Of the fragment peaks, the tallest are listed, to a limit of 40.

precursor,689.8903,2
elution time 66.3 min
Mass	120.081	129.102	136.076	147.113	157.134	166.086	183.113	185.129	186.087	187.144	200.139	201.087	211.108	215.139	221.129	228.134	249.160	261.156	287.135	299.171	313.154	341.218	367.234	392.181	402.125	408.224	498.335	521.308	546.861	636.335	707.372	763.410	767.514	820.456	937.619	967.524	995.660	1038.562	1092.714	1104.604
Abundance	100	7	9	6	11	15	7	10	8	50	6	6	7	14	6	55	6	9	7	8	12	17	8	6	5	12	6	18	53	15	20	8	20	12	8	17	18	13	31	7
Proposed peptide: LNLAFIAN(deam)LFNK (0.99)
Molecular formula: C66H103N15O17; Theoretical neutral mass: 1377.7656 Da; From protein: Plastin-2 (Lcp1, Q61233); Position in protein: 362-373; Protein's organism: Mus musculus; Neutral mass: 1377.766 Da; Order taken from the database: L1-N2
Ions assigned: immonium F (120.081) | y1-H2O (129.102) | y1 (147.113) | LA-CO internal (157.134) | LA internal (185.129) | a2 (200.139) | b2-NH3 (211.108) | b2 (228.134) | y2 (261.156) | NLA internal (299.171) | b3 (341.218) | y3 (408.224) | y4 (521.308) | y5 (636.335) | y6 (707.372) | y7 (820.456) | y8 (967.524) | y9 (1038.562)

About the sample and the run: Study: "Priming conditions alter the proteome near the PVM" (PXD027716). The biological material was derived from Mus musculus. Sample details: strain: T. gondii ME49 expressing GFP and luciferase; material: bone marrow-derived dendritic cells; treatment: Toxoplasma gondii infection; time: 2 h post-infection. Enzymatic digestion was performed using trypsin. Instrument = Q Exactive HF; fragmentation = HCD.